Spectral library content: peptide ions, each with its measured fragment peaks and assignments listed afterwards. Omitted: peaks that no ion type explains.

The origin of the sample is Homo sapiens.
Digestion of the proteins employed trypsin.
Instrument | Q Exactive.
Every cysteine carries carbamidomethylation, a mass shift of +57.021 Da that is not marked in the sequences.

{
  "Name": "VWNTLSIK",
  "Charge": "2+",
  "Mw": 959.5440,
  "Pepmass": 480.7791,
  "productMz": [129.10, 130.09, 147.11, 159.09, 258.16, 260.20, 286.15, 347.23, 561.36, 658.37, 675.40, 861.48],
  "intensity": [632, 137, 375, 395, 460, 232, 272, 209, 182, 149, 1000, 510],
  "assignment": ["y1-H2O", "y1-NH3", "y1", "imm(W)", "a2", "y2", "b2", "y3", "y5", "y6-NH3", "y6", "y7"]
}
Confidence: very high